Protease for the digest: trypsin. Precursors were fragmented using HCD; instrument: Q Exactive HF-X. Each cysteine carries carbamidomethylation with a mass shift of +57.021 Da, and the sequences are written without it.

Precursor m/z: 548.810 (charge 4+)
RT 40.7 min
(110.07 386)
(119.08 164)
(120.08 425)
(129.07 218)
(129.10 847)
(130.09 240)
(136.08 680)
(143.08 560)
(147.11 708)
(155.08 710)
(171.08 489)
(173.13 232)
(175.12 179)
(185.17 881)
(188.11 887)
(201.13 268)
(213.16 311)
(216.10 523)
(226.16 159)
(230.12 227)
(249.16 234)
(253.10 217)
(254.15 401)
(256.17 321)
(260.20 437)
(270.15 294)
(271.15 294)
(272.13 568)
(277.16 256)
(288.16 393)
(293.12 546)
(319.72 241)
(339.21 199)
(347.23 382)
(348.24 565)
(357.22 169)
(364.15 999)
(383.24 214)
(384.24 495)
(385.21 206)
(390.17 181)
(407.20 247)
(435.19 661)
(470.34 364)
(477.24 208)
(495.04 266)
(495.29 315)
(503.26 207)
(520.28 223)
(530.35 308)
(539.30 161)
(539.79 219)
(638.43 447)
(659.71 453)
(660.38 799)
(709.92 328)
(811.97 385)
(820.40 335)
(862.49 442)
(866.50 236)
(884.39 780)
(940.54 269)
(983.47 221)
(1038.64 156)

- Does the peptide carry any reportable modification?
  No modifications to list.

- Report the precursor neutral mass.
  From (m/z − 1.00728) × 4 we get 2191.211 Da.

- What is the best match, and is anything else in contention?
  NTPGVTGFVGSHGAGSKPAPLLK
Estimated confidence: 99%

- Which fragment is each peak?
  147.11 is y1 | 260.20 is y2 | 470.34 is y4 | 638.43 is y6 | 319.72 is y6++ | 1038.64 is y11 | 660.38 is y14++ | 709.92 is y15++ | 811.97 is y17++ | 862.49 is y18++ | 940.54 is y20++ | 659.71 is y21+++ | 495.04 is y21++++ | 216.10 is b2 | 129.10 is y1-H2O | 130.09 is y1-NH3 | 188.11 is a2 | 254.15 is int(PGV) | 110.07 is immonium H | 120.08 is immonium F | 495.29 is y21++++ iso1